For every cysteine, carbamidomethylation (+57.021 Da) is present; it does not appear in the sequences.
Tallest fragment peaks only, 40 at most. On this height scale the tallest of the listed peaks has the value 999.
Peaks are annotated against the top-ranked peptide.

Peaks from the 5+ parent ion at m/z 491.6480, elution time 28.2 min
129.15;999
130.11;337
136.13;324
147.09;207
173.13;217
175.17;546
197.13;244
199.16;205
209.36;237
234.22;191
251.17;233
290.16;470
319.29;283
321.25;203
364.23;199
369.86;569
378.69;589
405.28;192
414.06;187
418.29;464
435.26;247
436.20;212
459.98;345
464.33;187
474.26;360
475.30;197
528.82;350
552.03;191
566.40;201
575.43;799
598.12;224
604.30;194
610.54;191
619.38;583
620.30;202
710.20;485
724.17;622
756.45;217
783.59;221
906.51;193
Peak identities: y1-H2O+ 129.15, b10++ 575.43, b13++ 724.17, y4+ 418.29, y14+++ 474.26, y15+++ or b14+++ 528.82, immonium Y 136.13, b14-H2O++ or y15-H2O++ 783.59, y1+ 147.09, y3+ 321.25, y2+ 234.22
Shortlist:
#1 ERASLASRYDSPLHSASHAPSSK (confidence 90%)
Modifications: none; Molecular formula: C103H164N34O36; Calculated monoisotopic mass: 2453.2047 Da; Precursor error: -0.5 ppm; Cleavages seen: 7 of 22; Protein match: Actin-binding LIM protein 1 (Ablim1, Q8K4G5); Protein positions: 713-735; Taxon: Mus musculus; Precursor neutral mass: 2453.204 Da; Residues whose order the peaks leave open: E1-Y9, S11-L13, H14-A19

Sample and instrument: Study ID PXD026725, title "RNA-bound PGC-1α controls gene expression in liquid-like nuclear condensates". The origin of the sample is Mus musculus. Enzyme used for proteolysis: trypsin. Fragments were measured at unit resolution, so match them within 0.5 m/z.